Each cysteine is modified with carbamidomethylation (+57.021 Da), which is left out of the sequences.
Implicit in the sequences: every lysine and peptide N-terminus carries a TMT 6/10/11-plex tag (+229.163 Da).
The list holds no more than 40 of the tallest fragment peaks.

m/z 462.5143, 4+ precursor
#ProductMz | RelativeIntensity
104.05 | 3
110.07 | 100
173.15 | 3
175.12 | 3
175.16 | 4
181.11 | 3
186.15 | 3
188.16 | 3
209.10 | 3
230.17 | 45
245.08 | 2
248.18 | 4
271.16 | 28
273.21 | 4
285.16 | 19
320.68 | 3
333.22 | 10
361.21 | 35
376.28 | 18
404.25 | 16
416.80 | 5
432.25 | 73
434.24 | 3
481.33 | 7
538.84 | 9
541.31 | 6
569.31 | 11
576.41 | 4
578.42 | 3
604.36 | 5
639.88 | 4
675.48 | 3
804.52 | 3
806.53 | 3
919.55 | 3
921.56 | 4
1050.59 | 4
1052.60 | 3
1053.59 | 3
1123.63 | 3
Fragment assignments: 376.28: y1 +K | 416.80: y3 2+ +VK | 481.33: y4 2+ +E | 538.84: y5 2+ +D | 604.36: y6 2+ +M | 639.88: y7 2+ +A | 361.21: b1 +M | 432.25: b2 +A | 569.31: b3 +H | 285.16: b3 2+ | 320.68: b4 2+ +A | 333.22: a1 | 404.25: a2 | 541.31: a3 | 181.11: internal AH-CO | 209.10: internal AH | 245.08: internal DE | 104.05: immonium M | 110.07: immonium H | 230.17: intact tag
Shortlist: {"MAHAMDEVKK": "confident, 99%"}
Modified residues: only the fixed ones
Calculated mass: 1846.0413 Da
Matched intensity: 81%
Cleavages seen: 8 of 9
From protein: KH domain-containing, RNA-binding, signal transduction-associated protein 1 (khdrbs1a, Q6NW56)
Protein positions: 157-166
Taxon: Danio rerio
Order not shown by the fragments: V8-K9

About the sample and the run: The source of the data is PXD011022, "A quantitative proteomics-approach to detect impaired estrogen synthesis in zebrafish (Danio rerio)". Biological source: Danio rerio. The sample: material: testis; time: 21 days exposure. Cleavage enzyme: trypsin. These spectra were measured on Q Exactive.